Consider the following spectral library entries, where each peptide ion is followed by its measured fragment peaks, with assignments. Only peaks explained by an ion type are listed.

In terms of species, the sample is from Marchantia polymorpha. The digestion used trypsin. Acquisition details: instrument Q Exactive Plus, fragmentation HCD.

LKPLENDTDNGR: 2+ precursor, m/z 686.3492
175.118 | 119 = y1
183.149 | 150 = internal PL-CO
211.143 | 125 = internal PL
242.185 | 151 = b2
346.181 | 135 = y3
556.752 | 58 = y10-H2O(2+)
557.239 | 55 = y10-NH3(2+)
562.256 | 84 = y5
565.757 | 1000 = y10(2+)
629.799 | 55 = y11(2+)
791.325 | 150 = y7
920.368 | 235 = y8
1130.503 | 701 = y10
How sure: confident, 99%

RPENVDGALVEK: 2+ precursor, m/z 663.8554
102.055 | 212 = Imm-E
129.102 | 751 = y1-H2O
130.086 | 413 = y1-NH3
147.112 | 838 = y1
254.160 | 144 = b2
258.144 | 662 = y2-H2O
276.155 | 734 = y2
375.224 | 283 = y3
420.204 | 218 = b8(2+)
616.364 | 211 = y6
654.843 | 287 = parent-H2O(2+)
711.343 | 491 = b6
768.366 | 153 = b7
839.401 | 732 = b8
924.484 | 228 = a9
952.483 | 1000 = b9
1023.555 | 347 = a10
1051.553 | 639 = b10
How sure: confident, 99%

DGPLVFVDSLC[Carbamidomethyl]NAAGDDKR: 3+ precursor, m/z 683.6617
120.081 | 395 = Imm-F
133.043 | 161 = Imm-C(cam)
175.118 | 152 = y1
183.149 | 319 = internal PL-CO
211.144 | 222 = internal PL
219.149 | 361 = internal VF-CO
247.144 | 269 = internal VF
252.097 | 147 = b3-H2O
270.108 | 691 = b3
303.213 | 538 = y2
355.197 | 443 = a4
362.169 | 93 = internal FVD
365.182 | 150 = b4-H2O
383.191 | 369 = b4
418.239 | 125 = y3
449.201 | 87 = internal FVDS
454.265 | 134 = a5
482.261 | 217 = b5
590.289 | 238 = y5
603.779 | 208 = y11(2+)
710.827 | 326 = y13(2+)
732.364 | 162 = y7
784.361 | 1000 = y14(2+)
833.896 | 380 = y15(2+)
846.406 | 259 = y8
890.436 | 100 = y16(2+)
1006.435 | 453 = y9
1119.519 | 91 = y10
1206.549 | 106 = y11
1321.578 | 204 = y12
How sure: confident, 99%

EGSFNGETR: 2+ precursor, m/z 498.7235
102.055 | 176 = a1
120.081 | 1000 = Imm-F
159.077 | 92 = a2
169.061 | 201 = b2-H2O
175.119 | 333 = y1
187.072 | 104 = b2
256.095 | 110 = b3-H2O
276.167 | 377 = y2
462.230 | 670 = y4
559.247 | 380 = y5-NH3
576.274 | 786 = y5
706.321 | 100 = y6-NH3
723.344 | 249 = y6
810.375 | 137 = y7
How sure: confident, 99%